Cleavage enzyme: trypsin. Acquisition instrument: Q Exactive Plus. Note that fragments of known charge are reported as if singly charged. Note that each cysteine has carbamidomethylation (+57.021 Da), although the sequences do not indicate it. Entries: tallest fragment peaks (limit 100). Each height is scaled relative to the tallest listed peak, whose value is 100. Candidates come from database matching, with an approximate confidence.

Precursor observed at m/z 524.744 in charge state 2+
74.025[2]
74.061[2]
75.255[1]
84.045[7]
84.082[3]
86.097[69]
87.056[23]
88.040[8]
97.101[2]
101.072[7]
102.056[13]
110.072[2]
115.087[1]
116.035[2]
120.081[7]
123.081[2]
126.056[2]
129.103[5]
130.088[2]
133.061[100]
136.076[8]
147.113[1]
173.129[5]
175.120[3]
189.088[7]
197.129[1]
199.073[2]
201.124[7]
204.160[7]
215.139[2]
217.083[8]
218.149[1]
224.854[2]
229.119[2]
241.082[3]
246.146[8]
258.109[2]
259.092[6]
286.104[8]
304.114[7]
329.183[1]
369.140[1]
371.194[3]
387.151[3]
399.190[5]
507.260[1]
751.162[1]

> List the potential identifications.
  SESLQEEIN (95%)

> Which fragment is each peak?
- 133.06: y1
- 86.10: imm L/I
- 87.06: imm N
- 102.06: imm E
- 246.15: y2
- 286.10: b3-H2O
- 217.08: b2
- 189.09: a2
- 304.11: b3
- 84.05: imm E-H2O
- 101.07: imm Q
- 201.12: int SL
- 259.09: int EE
- 173.13: int SL-CO
- 399.19: b4-H2O
- 241.08: int EE-H2O
- 371.19: int LQE
- 387.15: int QEE
- 258.11: int QE
- 116.04: y1-NH3
- 199.07: b2-H2O
- 229.12: y2-NH3
- 369.14: int QEE-H2O
- 329.18: int SLQ